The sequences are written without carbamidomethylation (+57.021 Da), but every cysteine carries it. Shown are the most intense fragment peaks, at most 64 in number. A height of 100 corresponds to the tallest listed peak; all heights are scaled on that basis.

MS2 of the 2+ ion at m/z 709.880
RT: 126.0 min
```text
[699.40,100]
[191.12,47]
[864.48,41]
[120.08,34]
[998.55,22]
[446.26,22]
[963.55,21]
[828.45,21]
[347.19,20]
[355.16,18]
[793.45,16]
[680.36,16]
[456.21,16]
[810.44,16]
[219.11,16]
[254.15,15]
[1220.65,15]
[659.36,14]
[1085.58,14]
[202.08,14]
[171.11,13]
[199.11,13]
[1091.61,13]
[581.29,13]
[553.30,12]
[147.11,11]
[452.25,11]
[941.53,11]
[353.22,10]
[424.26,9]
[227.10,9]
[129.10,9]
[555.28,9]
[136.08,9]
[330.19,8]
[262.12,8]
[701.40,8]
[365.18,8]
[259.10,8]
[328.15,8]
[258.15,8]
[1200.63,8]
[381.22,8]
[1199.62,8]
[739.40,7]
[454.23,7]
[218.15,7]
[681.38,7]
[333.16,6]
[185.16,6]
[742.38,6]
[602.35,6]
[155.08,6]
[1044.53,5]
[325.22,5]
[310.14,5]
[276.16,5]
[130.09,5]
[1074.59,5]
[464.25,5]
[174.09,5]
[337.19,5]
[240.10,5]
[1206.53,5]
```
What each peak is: 147.11 -> y1 | 218.15 -> y2 | 381.22 -> y3 | 452.25 -> y4 | 581.29 -> y5 | 680.36 -> y6 | 793.45 -> y7 | 864.48 -> y8 | 963.55 -> y9 | 1091.61 -> y10 | 1220.65 -> y11 | 659.36 -> y12²⁺ | 199.11 -> b2 | 328.15 -> b3 | 456.21 -> b4 | 555.28 -> b5 | 739.40 -> b7 | 129.10 -> y1-H2O | 130.09 -> y1-NH3 | 1074.59 -> y10-NH3 | 310.14 -> b3-H2O | 171.11 -> a2 | 355.16 -> internal PEQ | 454.23 -> internal PEQV | 136.08 -> immonium Y
Top candidate: TPEQVALVEAYAK (0.99)
Modifications: none; Calculated monoisotopic mass: 1417.7453 Da; Share of listed intensity explained: 37%; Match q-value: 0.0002; Organism: Mycobacterium tuberculosis

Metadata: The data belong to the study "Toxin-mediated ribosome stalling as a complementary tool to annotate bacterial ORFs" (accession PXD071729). Organism(s): Mycobacterium tuberculosis H37Rv. Proteins were digested with trypsin. Mass spectrometer used: Orbitrap Eclipse.